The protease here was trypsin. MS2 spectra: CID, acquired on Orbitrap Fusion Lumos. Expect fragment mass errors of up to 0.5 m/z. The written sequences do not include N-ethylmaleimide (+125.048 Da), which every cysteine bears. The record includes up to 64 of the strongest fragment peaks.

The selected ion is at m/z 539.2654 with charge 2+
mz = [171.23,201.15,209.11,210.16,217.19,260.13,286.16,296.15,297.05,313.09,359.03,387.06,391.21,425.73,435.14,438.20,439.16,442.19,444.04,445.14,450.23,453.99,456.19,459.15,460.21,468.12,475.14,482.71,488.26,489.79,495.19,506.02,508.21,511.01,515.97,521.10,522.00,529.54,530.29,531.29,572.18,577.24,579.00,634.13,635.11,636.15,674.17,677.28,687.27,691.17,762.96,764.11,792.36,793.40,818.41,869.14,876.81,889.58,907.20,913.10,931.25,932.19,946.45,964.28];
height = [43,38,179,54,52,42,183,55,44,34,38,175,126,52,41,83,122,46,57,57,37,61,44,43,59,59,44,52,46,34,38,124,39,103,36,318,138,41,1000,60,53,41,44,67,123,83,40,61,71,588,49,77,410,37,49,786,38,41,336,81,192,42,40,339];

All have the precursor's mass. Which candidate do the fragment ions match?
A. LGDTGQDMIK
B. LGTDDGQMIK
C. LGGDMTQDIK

Choice A (LGDTGQDMIK).

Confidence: 99%
Labelled peaks:
y2 260.13
b3 286.16
a4 359.03
b4 387.06
y3 391.21
b5 444.04
y4 506.02
p-H2O 2+ 530.29
b6 572.18
y5 634.13
y6-NH3 674.17
b7 687.27
y6 691.17
y7 792.36
y7 13C 793.40
y8 907.20
b9-H2O 913.10
b9 931.25
b9 13C 932.19
y9 964.28